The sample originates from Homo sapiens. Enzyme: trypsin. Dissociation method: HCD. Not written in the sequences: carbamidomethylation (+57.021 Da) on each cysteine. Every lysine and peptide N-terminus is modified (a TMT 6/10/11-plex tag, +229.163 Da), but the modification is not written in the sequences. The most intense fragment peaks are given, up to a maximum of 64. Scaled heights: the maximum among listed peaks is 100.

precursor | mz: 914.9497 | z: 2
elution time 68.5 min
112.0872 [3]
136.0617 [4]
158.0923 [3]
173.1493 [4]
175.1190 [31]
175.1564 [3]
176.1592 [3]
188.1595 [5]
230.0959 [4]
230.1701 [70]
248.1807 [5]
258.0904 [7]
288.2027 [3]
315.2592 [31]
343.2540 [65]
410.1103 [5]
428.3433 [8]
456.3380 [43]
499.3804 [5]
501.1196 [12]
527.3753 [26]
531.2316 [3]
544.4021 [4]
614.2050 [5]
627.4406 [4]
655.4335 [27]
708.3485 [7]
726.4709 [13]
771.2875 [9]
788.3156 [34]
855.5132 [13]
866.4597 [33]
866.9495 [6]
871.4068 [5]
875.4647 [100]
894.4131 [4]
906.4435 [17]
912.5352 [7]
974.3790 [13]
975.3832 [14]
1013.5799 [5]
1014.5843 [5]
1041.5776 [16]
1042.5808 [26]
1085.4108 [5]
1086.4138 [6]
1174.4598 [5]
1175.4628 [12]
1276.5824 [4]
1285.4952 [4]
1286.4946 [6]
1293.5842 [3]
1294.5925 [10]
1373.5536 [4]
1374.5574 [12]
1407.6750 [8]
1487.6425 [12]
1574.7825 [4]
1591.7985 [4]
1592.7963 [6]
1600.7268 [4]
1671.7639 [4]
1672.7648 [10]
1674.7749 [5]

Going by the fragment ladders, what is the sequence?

Taking the precursor at m/z 914.9497 with its charge of 2+, we get a neutral mass of 1827.885 Da.

y series | from C-terminus | start H2O + H+ (19.018):
y1 175.1190: +156.1012 = R
y2 288.2027: +113.0837 = L/I
y3 531.2316: +243.0289 = Y(+79.97)
y5 788.3156: +257.0840 = a gap (could be C(+57.02) + P, or E + Q, in either order)
y ion 974.3790: +186.0634 = a gap (could be W, or A + D, or E + G, in either order)
y ion 1174.4598: +200.0808 = a gap (could be A + E, in either order)
y ion 1373.5536: +199.0938 = a gap (could be A + Q, in either order)
Intact peptide (MH+) less the final y ion: 455.34 = a mass that would fit L/I + L/I, after taking off the terminal +229.16

Reading the b ions from the N-terminus, with a proton (1.007) as the start:
b1 343.2540: +342.2467 = L/I with the terminal +229.16
b2 456.3380: +113.0840 = L/I
b3 527.3753: +71.0373 = A
b4 655.4335: +128.0582 = Q
b5 726.4709: +71.0374 = A
b6 855.5132: +129.0423 = E
b7 912.5352: +57.0220 = G
b8 1041.5776: +129.0424 = E

That gives LLAQAEGE[gap 257.0840]Y[Phospho]LR; these steps do not settle the rest. Read L as L or I.

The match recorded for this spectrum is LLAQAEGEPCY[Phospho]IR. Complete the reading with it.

257.0840: PC[Carbamidomethyl], 257.083 by calculation
Its calculated mass is 1827.879 Da, and the precursor gives 1827.885.

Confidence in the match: secure
Marked peaks: immonium R-NH3 112.0872; y1-NH3 158.0923; y1 175.1190; PC-CO internal 230.0959; whole tag 230.1701; PC internal 258.0904; y2 288.2027; a1 315.2592; b1 343.2540; a2 428.3433; b2 456.3380; a3 499.3804; PCY[Phospho] internal 501.1196; b3 527.3753; y3 531.2316; PCY[Phospho]I internal 614.2050; a4 627.4406; b4 655.4335; b5 726.4709; y5-NH3 771.2875; y5 788.3156; b6 855.5132; b7 912.5352; y7 974.3790; y7 M+1 975.3832; a8 1013.5799; a8 M+1 1014.5843; b8 1041.5776; y8-H2O 1085.4108; y8-H2O M+1 1086.4138; y9 1174.4598; y10-NH3 1285.4952; y10-NH3 M+1 1286.4946; y11 1373.5536